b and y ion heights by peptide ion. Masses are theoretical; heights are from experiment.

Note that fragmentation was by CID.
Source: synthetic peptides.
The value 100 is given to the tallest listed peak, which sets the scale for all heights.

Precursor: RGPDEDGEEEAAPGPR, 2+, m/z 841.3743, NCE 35
272.172 1 y2
311.183 2 b3
329.193 1 y3
413.706 1 y8 2+
426.210 59 b4
426.246 59 y4
493.197 1 b9 2+
497.283 4 y5
506.738 1 y10 2+
555.252 8 b5
557.718 1 b10 2+
564.252 1 y11 2+
568.320 28 y6
593.236 1 b11 2+
670.279 73 b6
677.281 1 b13 2+
686.287 1 y13 2+
697.363 16 y7
705.792 1 b14 2+
727.301 4 b7
734.813 2 y14 2+
763.324 1 y15 2+
826.405 14 y8
856.343 10 b8
955.448 2 y9
985.386 12 b9
1012.469 100 y10
1114.428 21 b10
1127.496 15 y11
1185.465 7 b11
1256.503 88 b12
1256.539 88 y12
1353.555 1 b13
1371.566 1 y13
1410.577 2 b14
1468.619 3 y14
1507.630 1 b15
1525.640 8 y15

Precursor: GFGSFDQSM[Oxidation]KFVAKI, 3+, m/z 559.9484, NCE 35
205.097 4 b2
260.197 1 y2
262.119 1 b3
289.189 1 y5 2+
331.234 1 y3
349.151 1 b4
353.237 1 y6 2+
426.754 1 y7 2+
430.302 1 y4
470.270 1 y8 2+
496.219 1 b5
534.299 3 y9 2+
551.237 4 b10 2+
577.371 1 y5
591.813 5 y10 2+
611.246 1 b6
624.771 1 b11 2+
665.347 12 y11 2+
674.306 1 b12 2+
705.466 2 y6
708.863 9 y12 2+
709.824 4 b13 2+
737.374 100 y13 2+
773.872 3 b14 2+
826.337 1 b8
852.501 1 y7
973.372 1 b9
1101.467 1 b10
1182.619 1 y10
1347.604 1 b12
1418.641 1 b13

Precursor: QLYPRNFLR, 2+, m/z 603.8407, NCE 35
175.119 42 y1
242.150 19 b2
275.161 5 y4 2+
288.203 12 y2
353.211 1 y5 2+
401.738 39 y6 2+
405.213 31 b3
435.271 14 y3
460.243 9 b7 2+
483.269 41 y7 2+
502.266 6 b4
516.785 16 b8 2+
549.314 33 y4
658.367 13 b5
705.415 2 y5
772.410 7 b6
802.468 19 y6
919.478 17 b7
965.532 8 y7
1032.562 100 b8

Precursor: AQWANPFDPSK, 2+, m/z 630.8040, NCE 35
200.103 15 b2
234.145 2 y2
297.150 1 y5 2+
331.198 42 y3
386.182 22 b3
438.217 1 y8 2+
446.225 19 y4
457.219 25 b4
531.256 21 y9 2+
571.262 31 b5
593.293 3 y5
595.285 3 y10 2+
668.315 2 b6
690.346 69 y6
804.389 51 y7
815.383 10 b7
875.426 48 y8
930.410 51 b8
1027.463 1 b9
1061.505 100 y9
1114.495 4 b10

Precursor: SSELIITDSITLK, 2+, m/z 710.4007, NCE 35
260.197 2 y2
304.114 5 b3
361.245 11 y3
389.221 3 y7 2+
417.198 21 b4
445.763 1 y8 2+
474.329 7 y4
502.305 8 y9 2+
530.282 38 b5
561.361 9 y5
623.369 4 y11 2+
643.366 30 b6
666.885 4 y12 2+
676.388 28 y6
744.414 15 b7
777.435 52 y7
859.441 6 b8
890.519 100 y8
946.473 8 b9
1003.603 33 y9
1059.557 4 b10
1116.688 9 y10
1160.604 5 b11
1245.730 1 y11
1273.689 5 b12

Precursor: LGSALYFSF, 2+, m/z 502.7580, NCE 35
166.086 33 y1
171.113 1 b2
253.118 22 y2
258.145 2 b3
329.182 5 b4
400.187 96 y3
442.266 80 b5
563.250 82 y4
605.329 100 b6
676.334 5 y5
747.371 2 y6
752.398 28 b7
834.403 1 y7
839.430 33 b8
891.425 7 y8

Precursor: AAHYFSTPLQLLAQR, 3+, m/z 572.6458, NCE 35
175.119 4 y1
244.153 1 y4 2+
280.140 1 b3
300.695 11 y5 2+
303.178 19 y2
339.156 13 b6 2+
364.724 10 y6 2+
374.215 95 y3
389.680 2 b7 2+
421.266 1 y7 2+
438.206 19 b8 2+
443.204 2 b4
469.793 66 y8 2+
487.299 100 y4
494.748 29 b9 2+
520.317 5 y9 2+
558.777 35 b10 2+
563.833 5 y10 2+
590.272 3 b5
600.383 66 y5
615.319 69 b11 2+
671.861 41 b12 2+
677.304 3 b6
707.380 26 b13 2+
728.441 36 y6
771.409 15 b14 2+
778.352 24 b7
787.428 1 y13 2+
841.525 3 y7
875.405 1 b8
938.578 3 y8
988.489 11 b9
1116.547 6 b10
1229.631 2 b11

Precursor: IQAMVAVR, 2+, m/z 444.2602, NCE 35
175.119 3 y1
242.150 39 b2
274.187 3 y2
288.170 1 y5 2+
313.187 13 b3
323.689 1 y6 2+
345.224 8 y3
387.718 8 y7 2+
444.293 1 y4
543.296 3 b5
575.333 17 y5
614.333 1 b6
646.370 100 y6
713.401 2 b7
774.429 4 y7

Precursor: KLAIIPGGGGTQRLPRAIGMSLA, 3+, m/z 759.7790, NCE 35
242.186 1 b2
270.199 1 b5 2+
290.171 1 y3
313.223 1 b3
347.237 1 b7 2+
404.258 1 b9 2+
421.212 1 y4
426.307 3 b4
458.258 1 y9 2+
478.233 1 y5
483.293 1 b11 2+
539.392 9 b5
547.322 1 b12 2+
591.317 1 y6
625.372 3 b13 2+
636.444 1 b6
656.880 1 y12 2+
662.354 1 y7
681.914 1 b14 2+
693.466 1 b7
707.403 1 y13 2+
730.441 11 b15 2+
735.914 1 y14 2+
750.487 6 b8
764.425 1 y15 2+
792.936 1 y16 2+
807.509 1 b9
808.491 1 b16 2+
818.455 1 y8
821.446 3 y17 2+
864.530 1 b10
869.973 100 y18 2+
900.552 1 b18 2+
915.508 1 y9
926.515 36 y19 2+
965.578 1 b11
983.057 19 y20 2+
994.583 1 b20 2+
1018.575 62 y21 2+
1028.592 1 y10
1075.117 42 y22 2+
1093.636 1 b12
1094.641 1 b22 2+
1184.693 1 y11
1413.799 1 y13
1459.874 1 b15
1584.864 1 y16
1615.975 1 b16
1852.022 1 y19

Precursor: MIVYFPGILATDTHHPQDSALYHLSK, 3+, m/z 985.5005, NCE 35
344.200 1 b3
347.229 1 y3
416.240 1 y7 2+
459.756 1 y8 2+
484.288 1 y4
507.264 2 b4
517.269 1 y9 2+
581.299 1 y10 2+
629.825 1 y11 2+
647.351 1 y5
654.332 4 b5
698.354 1 y12 2+
751.385 1 b6
760.435 1 y6
766.884 1 y13 2+
780.400 1 b14 2+
808.406 1 b7
817.408 7 y14 2+
831.472 1 y7
874.921 1 y15 2+
897.456 1 b16 2+
918.504 3 y8
921.490 2 b8
925.445 3 y16 2+
960.964 5 y17 2+
961.485 5 b17 2+
1017.506 10 y18 2+
1018.999 3 b18 2+
1033.531 1 y9
1034.574 2 b9
1062.515 1 b19 2+
1074.048 1 y19 2+
1102.558 5 y20 2+
1105.611 1 b10
1151.085 100 y21 2+
1154.575 1 b21 2+
1161.590 1 y10
1206.659 1 b11
1224.619 27 y22 2+
1236.107 1 b22 2+
1258.643 3 y11
1304.636 1 b23 2+
1306.151 29 y23 2+
1321.686 1 b12
1355.685 24 y24 2+
1361.178 1 b24 2+
1395.702 1 y12
1404.694 1 b25 2+
1422.734 1 b13
1532.760 1 y13
1559.793 1 b14
1633.808 1 y14
1696.852 1 b15
1748.835 1 y15
1793.904 1 b16
1849.883 1 y16
1920.920 1 y17
1921.963 1 b17

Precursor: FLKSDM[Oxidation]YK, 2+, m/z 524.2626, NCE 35
147.113 1 y1
238.647 1 b4 2+
261.160 14 b2
286.623 1 y4 2+
296.160 1 b5 2+
310.176 4 y2
330.139 1 y5 2+
369.678 1 b6 2+
389.255 3 b3
394.186 78 y6 2+
450.728 19 y7 2+
451.210 6 b7 2+
457.212 22 y3
476.287 5 b4
572.238 10 y4
591.314 21 b5
659.271 88 y5
738.349 4 b6
787.365 100 y6
900.450 4 y7
901.412 10 b7

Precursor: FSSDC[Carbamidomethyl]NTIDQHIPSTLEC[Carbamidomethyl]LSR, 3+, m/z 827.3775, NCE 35
235.108 1 b2
262.151 1 y2
268.136 1 y4 2+
322.140 1 b3
375.235 1 y3
389.200 1 y6 2+
437.167 5 b4
483.240 1 y8 2+
531.766 17 y9 2+
535.266 4 y4
588.308 4 y10 2+
597.197 4 b5
653.262 20 b11 2+
656.838 4 y11 2+
664.308 7 y5
709.804 36 b12 2+
711.240 8 b6
720.867 16 y12 2+
758.330 3 b13 2+
777.392 7 y6
778.380 37 y13 2+
801.846 3 b14 2+
812.288 4 b7
834.922 4 y14 2+
852.370 2 b15 2+
878.440 3 y7
885.446 13 y15 2+
925.372 3 b8
942.468 21 y16 2+
965.472 6 y8
973.433 1 b17 2+
1022.483 23 y17 2+
1040.399 11 b9
1053.449 2 b18 2+
1062.525 100 y9
1079.996 18 y18 2+
1109.991 3 b19 2+
1123.512 63 y19 2+
1153.507 2 b20 2+
1167.028 15 y20 2+
1168.458 6 b10
1175.609 7 y10
1305.516 3 b11
1312.668 1 y11
1418.600 6 b12
1440.726 1 y12
1602.685 1 b14

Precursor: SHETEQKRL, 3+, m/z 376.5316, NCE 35
132.102 2 y1
208.653 5 y3 2+
225.098 72 b2
228.098 4 b4 2+
272.682 55 y4 2+
288.203 24 y2
292.619 1 b5 2+
337.203 7 y5 2+
354.141 39 b3
356.648 3 b6 2+
387.727 36 y6 2+
416.298 24 y3
452.248 100 y7 2+
455.188 12 b4
498.746 3 b8 2+
520.778 18 y8 2+
544.357 17 y4
584.231 45 b5
673.399 2 y5
712.290 1 b6
774.447 1 y6